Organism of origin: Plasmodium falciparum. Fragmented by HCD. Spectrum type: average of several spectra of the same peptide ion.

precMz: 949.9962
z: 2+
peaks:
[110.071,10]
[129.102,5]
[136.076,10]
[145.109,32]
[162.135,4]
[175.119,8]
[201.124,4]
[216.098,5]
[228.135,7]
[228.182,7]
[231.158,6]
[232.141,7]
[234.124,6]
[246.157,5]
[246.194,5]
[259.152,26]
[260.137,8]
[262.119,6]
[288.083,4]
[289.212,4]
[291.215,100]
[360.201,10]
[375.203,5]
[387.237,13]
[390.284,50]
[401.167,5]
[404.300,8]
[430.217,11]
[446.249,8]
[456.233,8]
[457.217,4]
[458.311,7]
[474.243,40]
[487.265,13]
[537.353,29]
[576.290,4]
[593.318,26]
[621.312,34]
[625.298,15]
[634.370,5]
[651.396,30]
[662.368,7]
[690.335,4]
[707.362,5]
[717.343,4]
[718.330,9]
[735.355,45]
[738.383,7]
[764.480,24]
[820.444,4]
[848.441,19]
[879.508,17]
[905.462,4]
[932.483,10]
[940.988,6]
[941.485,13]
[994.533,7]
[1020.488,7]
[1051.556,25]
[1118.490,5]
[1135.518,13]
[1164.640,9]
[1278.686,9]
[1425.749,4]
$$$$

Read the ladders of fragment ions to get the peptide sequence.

Given a precursor m/z of 949.9962 and a charge of 2+, the neutral mass equals 1897.978 Da.

Reading from the C-terminal end, the y series starts at water plus a proton (19.018):
y1 291.215: +272.197 = K(+144.10)
y2 390.284: +99.069 = V
y3 537.353: +147.069 = F
y4 651.396: +114.043 = N
y5 764.480: +113.084 = L/I
y6 879.508: +115.028 = D
y7 994.533: +115.025 = D
y8 1051.556: +57.023 = G
y9 1164.640: +113.084 = L/I
y10 1278.686: +114.046 = N
y11 1425.749: +147.063 = F
From the last y ion up to MH+: 473.24 = an open gap

b series, N-terminal end first, starting from the mass of a proton (1.007):
b1 259.152: +258.145 = N with the terminal +144.10
b2 360.201: +101.049 = T
b3 474.243: +114.042 = N
b4 621.312: +147.069 = F
b5 735.355: +114.043 = N
b6 848.441: +113.086 = L/I
b7 905.462: +57.021 = G
b8 1020.488: +115.026 = D
b9 1135.518: +115.030 = D

The spectrum is assigned to [+144.1021]-NTNFNLGDDINFVK[+144.1021], calculated mass 1897.978 Da. The ladders do not distinguish L from I.

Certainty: 99%
Ion assignments: 291.215 y(1) | 390.284 y(2) | 735.355 b(5) | 474.243 b(3) | 621.312 b(4) | 145.109 intact tag | 651.396 y(4) | 537.353 y(3) | 593.318 a(4) | 259.152 b(1) | 1051.556 y(8) | 764.480 y(5) | 848.441 b(6) | 879.508 y(6) | 1135.518 b(9) | 941.485 p-NH3(2+) | 360.201 b(2) | 1278.686 y(10) | 718.330 b(5)-NH3 | 1164.640 y(9) | 446.249 a(3) | 456.233 b(3)-H2O | 994.533 y(7) | 228.135 int. NL | 1020.488 b(8) | 262.119 int. NF | 234.124 int. NF-CO | 940.988 p-H2O(2+) | 231.158 a(1) | 634.370 y(4)-NH3 | 401.167 int. LGDD | 1118.490 b(9)-NH3 | 216.098 int. TN | 375.203 int. FNL | 707.362 a(5) | 288.083 int. GDD | 457.217 b(3)-NH3 | 820.444 a(6) | 717.343 b(5)-H2O | 905.462 b(7) | 1425.749 y(11)